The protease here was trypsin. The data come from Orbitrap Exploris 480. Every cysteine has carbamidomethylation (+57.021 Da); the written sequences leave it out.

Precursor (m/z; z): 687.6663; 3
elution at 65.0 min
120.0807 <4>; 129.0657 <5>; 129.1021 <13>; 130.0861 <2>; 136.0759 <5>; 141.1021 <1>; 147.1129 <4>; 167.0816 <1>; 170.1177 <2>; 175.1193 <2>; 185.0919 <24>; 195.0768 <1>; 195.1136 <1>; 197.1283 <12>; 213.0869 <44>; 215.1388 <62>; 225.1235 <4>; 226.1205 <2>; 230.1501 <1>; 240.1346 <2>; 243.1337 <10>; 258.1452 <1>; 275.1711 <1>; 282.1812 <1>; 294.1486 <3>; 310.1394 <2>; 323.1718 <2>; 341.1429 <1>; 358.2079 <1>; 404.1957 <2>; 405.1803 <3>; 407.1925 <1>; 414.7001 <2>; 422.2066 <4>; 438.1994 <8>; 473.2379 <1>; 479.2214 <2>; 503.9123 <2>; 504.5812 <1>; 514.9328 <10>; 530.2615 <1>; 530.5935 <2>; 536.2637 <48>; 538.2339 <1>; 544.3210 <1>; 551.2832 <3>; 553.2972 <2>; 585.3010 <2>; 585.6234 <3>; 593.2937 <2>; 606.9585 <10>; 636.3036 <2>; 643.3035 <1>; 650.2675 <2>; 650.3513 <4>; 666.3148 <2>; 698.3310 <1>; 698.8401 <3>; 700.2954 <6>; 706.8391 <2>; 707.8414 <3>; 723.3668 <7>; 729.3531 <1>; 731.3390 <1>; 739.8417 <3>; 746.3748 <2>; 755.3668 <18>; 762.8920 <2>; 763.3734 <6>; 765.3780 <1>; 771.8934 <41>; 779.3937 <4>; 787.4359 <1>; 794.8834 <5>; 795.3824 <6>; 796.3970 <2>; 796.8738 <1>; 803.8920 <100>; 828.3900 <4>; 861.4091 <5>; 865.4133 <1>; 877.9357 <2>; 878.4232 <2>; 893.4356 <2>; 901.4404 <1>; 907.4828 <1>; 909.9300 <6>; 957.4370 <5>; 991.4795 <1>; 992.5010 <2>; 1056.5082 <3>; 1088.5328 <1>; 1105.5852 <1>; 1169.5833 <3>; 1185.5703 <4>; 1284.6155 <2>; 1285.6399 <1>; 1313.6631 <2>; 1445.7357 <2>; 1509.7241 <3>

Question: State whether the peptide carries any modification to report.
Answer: Yes, the peptide carries oxidation on M16.

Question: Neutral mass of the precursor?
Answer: Subtract 1.00728 from the m/z and multiply the result by 3: 2059.977 Da.

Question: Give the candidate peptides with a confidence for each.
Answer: EIPDPPQDLVEKYDQM[Oxidation]K
Confidence: 0.99
Other contenders: none in contention

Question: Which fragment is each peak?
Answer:
- y1, 147.1129
- y2, 294.1486
- y3, 422.2066
- y5, 700.2954
- y6, 828.3900
- y6^2, 414.7001
- y7, 957.4370
- y7^2, 479.2214
- y8, 1056.5082
- y9, 1169.5833
- y9^2, 585.3010
- y10, 1284.6155
- y11^2, 706.8391
- y12, 1509.7241
- y12^2, 755.3668
- y13^2, 803.8920
- y14^2, 861.4091
- y15^2, 909.9300
- y15^3, 606.9585
- b2, 243.1337
- b13^2, 762.8920
- y1-18, 129.1021
- y1-17, 130.0861
- y2-64, 230.1501
- y3-64, 358.2079
- y3-18, 404.1957
- y3-17, 405.1803
- y4-64, 473.2379
- y5-64, 636.3036
- y7-64, 893.4356
- y8-64, 992.5010
- y9-64, 1105.5852
- y9-64^2, 553.2972
- y11-17^2, 698.3310
- y12-64, 1445.7357
- y12-64^2, 723.3668
- y13-64^2, 771.8934
- y13-18^2, 794.8834
- y13-17^2, 795.3824
- y15-64^2, 877.9357
- b2-18, 225.1235
- a2, 215.1388
- int. PD-28, 185.0919
- int. PP, 195.1136
- int. PD, 213.0869
- int. PQ, 226.1205
- int. EK-18, 240.1346
- int. EK, 258.1452
- int. PDP, 310.1394
- int. PPQ, 323.1718
- int. PQD, 341.1429
- int. KYD, 407.1925
- int. DPPQ, 438.1994
- int. PPQDL, 551.2832
- int. PPQDLV, 650.3513
- Imm-Y, 136.0759